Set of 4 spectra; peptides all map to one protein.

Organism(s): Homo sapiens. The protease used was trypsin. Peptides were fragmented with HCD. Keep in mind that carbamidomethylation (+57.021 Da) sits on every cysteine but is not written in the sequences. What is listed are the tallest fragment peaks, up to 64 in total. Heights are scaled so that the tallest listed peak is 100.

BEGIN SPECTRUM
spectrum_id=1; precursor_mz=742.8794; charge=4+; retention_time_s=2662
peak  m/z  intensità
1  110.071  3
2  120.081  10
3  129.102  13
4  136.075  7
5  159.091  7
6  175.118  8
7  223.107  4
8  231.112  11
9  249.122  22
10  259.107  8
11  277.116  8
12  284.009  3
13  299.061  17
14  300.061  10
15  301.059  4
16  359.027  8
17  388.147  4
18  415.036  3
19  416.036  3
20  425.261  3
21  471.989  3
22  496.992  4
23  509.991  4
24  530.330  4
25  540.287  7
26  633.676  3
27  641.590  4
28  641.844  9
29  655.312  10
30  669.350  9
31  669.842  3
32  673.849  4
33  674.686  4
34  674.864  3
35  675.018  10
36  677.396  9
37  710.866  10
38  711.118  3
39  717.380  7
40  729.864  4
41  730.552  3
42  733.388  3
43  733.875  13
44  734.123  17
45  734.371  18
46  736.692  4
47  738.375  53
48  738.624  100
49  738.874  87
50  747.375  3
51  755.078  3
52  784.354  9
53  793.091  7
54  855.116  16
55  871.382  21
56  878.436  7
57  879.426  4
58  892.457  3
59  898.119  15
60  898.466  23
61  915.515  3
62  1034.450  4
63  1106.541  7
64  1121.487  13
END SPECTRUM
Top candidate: EFEWNLKSGRVFIIKSYSEDDIHR
ID confidence: confident, 99%
What each peak is: immonium H 110.071 | immonium F 120.081 | immonium Y 136.075 | immonium W 159.091 | y1 175.118 | a2 249.122 | b2-H2O 259.107 | b2 277.116 | b3-H2O 388.147 | y3 425.261 | y4 540.287 | y21^4 641.590 | y21^4 13C 641.844 | y5 655.312 | b11^2 673.849 | y17^3 674.686 | y18^3 717.380 | y12-NH3^2 729.864 | y12^2 738.375 | precursor-NH3^4 738.624 | b12-NH3^2 738.874 | b12^2 747.375 | y19^3 755.078 | y6 784.354 | y20^3 793.091 | y21^3 855.116 | y7 871.382 | y22^3 898.119 | b15-H2O^2 915.515 | y8 1034.450 | y9 1121.487

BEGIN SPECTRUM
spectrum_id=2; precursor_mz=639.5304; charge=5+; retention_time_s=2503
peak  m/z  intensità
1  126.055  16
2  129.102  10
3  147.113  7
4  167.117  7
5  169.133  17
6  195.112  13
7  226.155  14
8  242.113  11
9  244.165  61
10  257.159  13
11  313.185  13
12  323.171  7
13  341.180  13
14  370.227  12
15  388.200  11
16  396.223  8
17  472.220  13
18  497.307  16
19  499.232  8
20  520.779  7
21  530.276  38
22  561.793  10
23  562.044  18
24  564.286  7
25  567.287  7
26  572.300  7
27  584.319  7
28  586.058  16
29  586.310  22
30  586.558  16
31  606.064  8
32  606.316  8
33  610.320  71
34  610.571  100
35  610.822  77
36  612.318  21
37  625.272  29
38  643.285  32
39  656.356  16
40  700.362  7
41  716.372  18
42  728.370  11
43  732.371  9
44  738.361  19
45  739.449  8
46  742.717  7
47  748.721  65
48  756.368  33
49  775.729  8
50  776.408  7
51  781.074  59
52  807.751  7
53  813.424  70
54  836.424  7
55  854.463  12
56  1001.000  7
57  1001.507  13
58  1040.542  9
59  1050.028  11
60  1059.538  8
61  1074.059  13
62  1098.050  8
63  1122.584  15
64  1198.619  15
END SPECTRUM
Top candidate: SGPVMGGGLPPPPIKHNMDIGTWDNKGPVPK
ID confidence: confident, 99%
What each peak is: y1-H2O 129.102 | y1 147.113 | int. PP-CO 167.117 | int. PP 195.112 | y2-H2O 226.155 | b3 242.113 | y2 244.165 | a4 313.185 | b4-H2O 323.171 | b4 341.180 | y7^2 370.227 | b5 472.220 | y5 497.307 | int. PVMGGG 499.232 | y9^2 520.779 | b8-H2O 625.272 | b8 643.285 | y12^2 656.356 | y19^3 716.372 | a9 728.370 | b9-H2O 738.361 | y7 739.449 | y20^3 748.721 | b9 756.368 | y21^3 781.074 | y22^3 813.424 | y8 854.463 | y9 1040.542 | y19^2 1074.059 | y20^2 1122.584 | y11 1198.619

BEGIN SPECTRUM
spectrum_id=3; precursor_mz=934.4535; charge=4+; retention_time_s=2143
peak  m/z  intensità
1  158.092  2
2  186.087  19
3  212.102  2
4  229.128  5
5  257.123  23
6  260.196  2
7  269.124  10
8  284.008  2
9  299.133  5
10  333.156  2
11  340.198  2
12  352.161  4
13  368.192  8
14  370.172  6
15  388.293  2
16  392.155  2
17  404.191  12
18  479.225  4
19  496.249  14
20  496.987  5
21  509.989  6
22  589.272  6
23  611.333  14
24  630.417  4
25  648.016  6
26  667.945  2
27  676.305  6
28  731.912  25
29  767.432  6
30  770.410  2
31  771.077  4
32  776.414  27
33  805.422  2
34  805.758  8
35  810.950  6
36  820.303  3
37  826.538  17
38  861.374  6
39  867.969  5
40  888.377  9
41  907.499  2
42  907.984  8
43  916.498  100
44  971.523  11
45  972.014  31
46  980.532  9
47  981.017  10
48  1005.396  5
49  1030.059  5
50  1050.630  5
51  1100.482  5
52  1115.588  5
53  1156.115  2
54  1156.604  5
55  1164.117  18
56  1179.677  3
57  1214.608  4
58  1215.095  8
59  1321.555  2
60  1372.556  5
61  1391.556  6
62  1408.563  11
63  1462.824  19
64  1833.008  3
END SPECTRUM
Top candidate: NAAFGQSGGAGSDSNSPGNVQPNSAPSVESHPVLEKLK
ID confidence: confident, 99%
What each peak is: a2 158.092 | b2 186.087 | int. PN 212.102 | a3 229.128 | b3 257.123 | y2 260.196 | int. PGN 269.124 | int. NSP 299.133 | int. FGQ 333.156 | int. PGNV 368.192 | int. PNSA 370.172 | y3 388.293 | b4 404.191 | int. PGNVQ 496.249 | b6 589.272 | y17^3 611.333 | y5 630.417 | b7 676.305 | y13^2 731.912 | y14^2 767.432 | y22^3 776.414 | y23^3 805.422 | y15^2 810.950 | y7 826.538 | b10 861.374 | y16^2 867.969 | y17-H2O^2 907.499 | y17-NH3^2 907.984 | y17^2 916.498 | y18-H2O^2 971.523 | y18-NH3^2 972.014 | y18^2 980.532 | y19^2 1030.059 | y9 1050.630 | y21^2 1115.588 | y22^2 1164.117 | y10 1179.677 | b16 1408.563 | y13 1462.824

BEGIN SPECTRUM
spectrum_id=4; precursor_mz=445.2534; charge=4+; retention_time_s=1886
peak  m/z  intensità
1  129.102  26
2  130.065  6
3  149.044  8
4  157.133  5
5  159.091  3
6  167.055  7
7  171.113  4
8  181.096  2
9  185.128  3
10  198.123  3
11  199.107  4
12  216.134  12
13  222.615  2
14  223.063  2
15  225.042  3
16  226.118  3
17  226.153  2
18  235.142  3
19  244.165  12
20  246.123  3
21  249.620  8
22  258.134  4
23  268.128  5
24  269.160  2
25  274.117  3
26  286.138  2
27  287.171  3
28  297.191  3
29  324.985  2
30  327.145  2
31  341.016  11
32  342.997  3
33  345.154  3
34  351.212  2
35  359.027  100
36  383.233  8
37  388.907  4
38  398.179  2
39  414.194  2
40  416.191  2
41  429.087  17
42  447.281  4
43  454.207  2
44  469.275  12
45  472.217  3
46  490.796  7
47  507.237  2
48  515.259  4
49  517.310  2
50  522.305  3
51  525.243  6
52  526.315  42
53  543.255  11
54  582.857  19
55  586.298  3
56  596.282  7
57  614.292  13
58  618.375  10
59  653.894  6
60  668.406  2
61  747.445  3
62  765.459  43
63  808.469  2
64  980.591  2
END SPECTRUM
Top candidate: PTSWAAIASKPAKPQPK
ID confidence: confident, 99%
What each peak is: y1-H2O 129.102 | int. AI-CO 157.133 | immonium W 159.091 | a2 171.113 | b2-H2O 181.096 | int. AI 185.128 | int. PQ-CO 198.123 | b2 199.107 | int. SK 216.134 | int. PQ 226.118 | y2-H2O 226.153 | y4^2 235.142 | y2 244.165 | int. SW-CO 246.123 | b3-H2O 268.128 | int. ASK-H2O 269.160 | int. SW 274.117 | b3 286.138 | int. ASK 287.171 | int. KPA 297.191 | int. SWA-H2O 327.145 | int. SWA 345.154 | y10^3 351.212 | y7^2 383.233 | y11^3 388.907 | int. SWAA 416.191 | y8^2 447.281 | b4-H2O 454.207 | y4 469.275 | b4 472.217 | y9^2 490.796 | a5 515.259 | y10-H2O^2 517.310 | int. PAKPQ 522.305 | b5-H2O 525.243 | y10^2 526.315 | b5 543.255 | y11^2 582.857 | a6 586.298 | b6-H2O 596.282 | b6 614.292 | y12^2 618.375 | y13^2 653.894 | y6 668.406 | y7 765.459 | y9 980.591

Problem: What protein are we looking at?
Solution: YTH domain-containing family protein 1 (YTHDF1, Q9BYJ9).

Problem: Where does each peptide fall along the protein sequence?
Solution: PTSWAAIASKPAKPQPK (231-247), SGPVMGGGLPPPPIKHNMDIGTWDNKGPVPK (252-282), NAAFGQSGGAGSDSNSPGNVQPNSAPSVESHPVLEKLK (335-372), EFEWNLKSGRVFIIKSYSEDDIHR (381-404).

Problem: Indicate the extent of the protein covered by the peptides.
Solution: Of the 559 residues in the protein, the peptides cover 110, or 20%.